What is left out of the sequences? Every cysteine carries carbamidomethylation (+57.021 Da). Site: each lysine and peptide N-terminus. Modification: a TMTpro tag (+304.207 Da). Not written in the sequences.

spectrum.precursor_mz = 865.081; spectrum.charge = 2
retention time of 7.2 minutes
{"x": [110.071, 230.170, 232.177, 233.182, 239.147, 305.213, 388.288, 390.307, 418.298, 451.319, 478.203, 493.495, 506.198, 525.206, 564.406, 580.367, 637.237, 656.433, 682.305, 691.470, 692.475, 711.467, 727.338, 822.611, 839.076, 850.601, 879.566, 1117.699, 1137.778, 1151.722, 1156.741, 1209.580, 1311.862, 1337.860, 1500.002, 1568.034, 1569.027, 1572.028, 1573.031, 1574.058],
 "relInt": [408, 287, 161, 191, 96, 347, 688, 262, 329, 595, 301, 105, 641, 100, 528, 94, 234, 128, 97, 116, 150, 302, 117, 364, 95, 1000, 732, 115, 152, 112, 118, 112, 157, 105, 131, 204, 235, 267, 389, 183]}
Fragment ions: y1 451.32, y2 564.41, y3 711.47, y5 879.57, y6 1311.86, y6++ 656.43, b1 418.30, b2 850.60, a1 390.31, a2 822.61, whole tag 305.21
Peptide candidates:
1) LKPAFIK [65%]
Measured neutral mass: 1728.147 Da

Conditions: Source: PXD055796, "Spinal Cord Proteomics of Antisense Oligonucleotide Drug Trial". Source organism: Homo sapiens. Sample details: run type: fraction series; material: spinal cord tissue; extract: high-pH reversed-phase peptide fraction; fraction: 60. Cleavage enzyme: trypsin. The instrument in this experiment was Orbitrap Astral; ions were fragmented by HCD.